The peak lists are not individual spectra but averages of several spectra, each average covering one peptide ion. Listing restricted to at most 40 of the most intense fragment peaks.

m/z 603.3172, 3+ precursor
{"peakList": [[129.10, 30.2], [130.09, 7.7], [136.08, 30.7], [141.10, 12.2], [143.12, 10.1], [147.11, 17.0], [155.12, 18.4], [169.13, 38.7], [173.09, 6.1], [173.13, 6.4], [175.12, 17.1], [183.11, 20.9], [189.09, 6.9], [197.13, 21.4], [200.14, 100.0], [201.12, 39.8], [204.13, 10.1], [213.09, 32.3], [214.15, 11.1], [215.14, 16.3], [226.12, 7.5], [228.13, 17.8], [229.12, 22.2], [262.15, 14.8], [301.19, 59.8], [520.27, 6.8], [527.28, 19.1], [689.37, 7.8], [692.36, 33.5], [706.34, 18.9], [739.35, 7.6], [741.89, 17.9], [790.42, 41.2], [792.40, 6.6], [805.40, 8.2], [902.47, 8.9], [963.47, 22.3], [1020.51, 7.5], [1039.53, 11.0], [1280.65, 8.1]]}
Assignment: N[Deamidated]IPVGSTVHNVEMKPGK (99%)
Modifications: deamidation on N1
Chemical formula: C78H130N22O25S
Calculated monoisotopic mass: 1806.9298 Da
Explained intensity: 43%
Bond coverage: 10 of 16
Protein match: Large ribosomal subunit protein uL2 (rplB, P60422)
Taxon: Escherichia coli
Order not shown by the fragments: N1-I2, G5-V8, E12-K14
Assigned peaks:
* 147.11 = y1+ +K
* 204.13 = y2+ +G
* 301.19 = y3+ +P
* 689.37 = y6+ +EMK
* 902.47 = y8+ +NV
* 1039.53 = y9+ +H
* 520.27 = y9++
* 692.36 = y13++
* 741.89 = y14++ +V
* 790.42 = y15++ +P
* 527.28 = y15+++
* 229.12 = b2+ +N[Deamidated]I
* 1020.51 = b10+
* 129.10 = y1-H2O+
* 130.09 = y1-NH3+
* 201.12 = a2+

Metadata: The sample material stems from Escherichia coli. Peptides were fragmented with HCD.